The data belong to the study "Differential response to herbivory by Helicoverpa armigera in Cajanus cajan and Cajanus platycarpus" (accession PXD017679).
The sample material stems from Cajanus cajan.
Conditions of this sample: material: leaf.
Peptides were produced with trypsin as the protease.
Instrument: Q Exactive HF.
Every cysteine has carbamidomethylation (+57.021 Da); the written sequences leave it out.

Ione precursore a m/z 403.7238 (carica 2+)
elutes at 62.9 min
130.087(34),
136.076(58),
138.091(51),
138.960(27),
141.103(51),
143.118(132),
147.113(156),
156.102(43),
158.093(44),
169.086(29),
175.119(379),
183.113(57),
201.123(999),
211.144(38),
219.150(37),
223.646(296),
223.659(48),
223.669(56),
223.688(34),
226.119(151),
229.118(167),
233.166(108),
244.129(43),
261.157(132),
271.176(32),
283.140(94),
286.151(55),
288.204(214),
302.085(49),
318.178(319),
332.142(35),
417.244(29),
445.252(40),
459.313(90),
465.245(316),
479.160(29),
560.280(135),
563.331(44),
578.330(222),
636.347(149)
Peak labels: y(1)-NH3 = 130.087, y(1) = 147.113, a(2) = 201.123, b(2) = 229.118, y(2)-NH3 = 244.129, y(2) = 261.157, y(3) = 318.178, y(4) = 465.245, y(5) = 578.330
Proposed peptides: {"DLLFGNK": "99%"}
Modified residues: none | Theoretical neutral mass: 805.4334 Da | Precursor error: -0.4 ppm | Share of listed intensity explained: 48% | Backbone bonds with an ion: 5 of 6 | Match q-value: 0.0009 | Organism: Cajanus cajan | Order not fixed by the main ion series: D1-L2